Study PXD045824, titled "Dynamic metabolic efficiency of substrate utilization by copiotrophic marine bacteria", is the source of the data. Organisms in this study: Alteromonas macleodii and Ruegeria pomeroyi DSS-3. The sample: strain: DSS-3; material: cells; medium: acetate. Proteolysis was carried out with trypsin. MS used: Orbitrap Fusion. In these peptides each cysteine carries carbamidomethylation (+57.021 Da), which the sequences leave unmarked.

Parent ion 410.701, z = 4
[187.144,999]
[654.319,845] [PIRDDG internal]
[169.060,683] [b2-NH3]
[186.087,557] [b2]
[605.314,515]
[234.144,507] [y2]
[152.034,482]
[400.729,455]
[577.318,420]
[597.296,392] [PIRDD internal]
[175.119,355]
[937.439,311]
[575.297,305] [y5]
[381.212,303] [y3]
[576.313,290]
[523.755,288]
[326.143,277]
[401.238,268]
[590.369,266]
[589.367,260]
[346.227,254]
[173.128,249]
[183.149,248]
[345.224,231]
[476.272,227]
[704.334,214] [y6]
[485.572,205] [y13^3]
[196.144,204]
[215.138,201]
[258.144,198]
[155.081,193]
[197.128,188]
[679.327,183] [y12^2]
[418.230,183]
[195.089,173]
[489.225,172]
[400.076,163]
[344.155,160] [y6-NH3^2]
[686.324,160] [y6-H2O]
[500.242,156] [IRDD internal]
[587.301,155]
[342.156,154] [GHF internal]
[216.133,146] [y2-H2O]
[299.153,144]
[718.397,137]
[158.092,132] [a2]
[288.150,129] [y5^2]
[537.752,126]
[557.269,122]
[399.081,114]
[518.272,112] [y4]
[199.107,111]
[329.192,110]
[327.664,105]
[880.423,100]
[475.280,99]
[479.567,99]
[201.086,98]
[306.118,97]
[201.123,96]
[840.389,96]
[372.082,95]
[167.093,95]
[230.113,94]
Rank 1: GQPIRDDGPEGHFSK
Match probability: 0.99
Also possible: none in contention
Modifications: none | Calculated monoisotopic mass: 1638.7750 Da | Intensity explained: 34% | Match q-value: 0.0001 | Species: Ruegeria pomeroyi | Neutral mass: 1638.775 Da